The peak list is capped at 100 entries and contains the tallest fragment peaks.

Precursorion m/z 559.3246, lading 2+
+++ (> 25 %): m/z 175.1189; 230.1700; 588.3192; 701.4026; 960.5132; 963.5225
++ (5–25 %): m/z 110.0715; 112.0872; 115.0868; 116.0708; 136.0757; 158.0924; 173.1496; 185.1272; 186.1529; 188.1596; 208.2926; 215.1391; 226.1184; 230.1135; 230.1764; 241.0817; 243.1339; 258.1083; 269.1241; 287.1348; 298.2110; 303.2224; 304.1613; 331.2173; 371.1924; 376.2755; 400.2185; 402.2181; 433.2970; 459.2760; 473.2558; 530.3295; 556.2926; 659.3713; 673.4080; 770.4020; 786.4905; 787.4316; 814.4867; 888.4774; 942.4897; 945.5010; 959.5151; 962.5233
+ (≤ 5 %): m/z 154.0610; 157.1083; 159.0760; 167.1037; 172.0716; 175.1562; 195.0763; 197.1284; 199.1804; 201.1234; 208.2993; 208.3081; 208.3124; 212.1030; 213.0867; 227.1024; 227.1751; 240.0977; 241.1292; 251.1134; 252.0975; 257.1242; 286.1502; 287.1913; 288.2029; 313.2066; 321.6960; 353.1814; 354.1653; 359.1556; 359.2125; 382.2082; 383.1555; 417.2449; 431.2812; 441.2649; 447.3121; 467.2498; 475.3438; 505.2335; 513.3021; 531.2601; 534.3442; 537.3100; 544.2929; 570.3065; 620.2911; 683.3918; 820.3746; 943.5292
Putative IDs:
* [TMT6plex]-TQELLER (prob. 0.99)
Modified residues: a TMT 6/10/11-plex tag on the N-terminus | Calculated mass: 1116.6342 Da | Precursor mass error: +0.4 ppm | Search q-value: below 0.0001 | Precursor neutral mass: 1116.635 Da | Order taken from the database: none
Assignments: 588.3192 is b3; 175.1189 is y1; 230.1700 is intact tag; 701.4026 is b4; 459.2760 is b2; 530.3295 is y4; 158.0924 is y1-NH3; 814.4867 is b5; 331.2173 is b1; 673.4080 is a4; 287.1348 is y2-NH3; 112.0872 is immonium R-NH3; 258.1083 is internal QE; 243.1339 is internal EL; 215.1391 is internal EL-CO; 787.4316 is y6; 371.1924 is internal QEL; 304.1613 is y2; 659.3713 is y5; 786.4905 is a5; 230.1135 is internal QE-CO; 303.2224 is a1; 770.4020 is y6-NH3; 400.2185 is y3-NH3; 417.2449 is y3; 943.5292 is b6; 199.1804 is internal LL-CO; 240.0977 is internal QE-H2O; 441.2649 is b2-H2O; 683.3918 is b4-H2O; 157.1083 is y1-H2O; 353.1814 is internal QEL-H2O; 513.3021 is y4-NH3; 431.2812 is a2; 286.1502 is y2-H2O; 570.3065 is b3-H2O; 227.1751 is internal LL

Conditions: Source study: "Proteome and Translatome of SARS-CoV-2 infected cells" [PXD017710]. Sample: Homo sapiens. Experimental condition: run type: fraction series; material: cells; fraction: 2. Proteins were digested with trypsin. Recorded with HCD fragmentation (instrument: Q Exactive HF).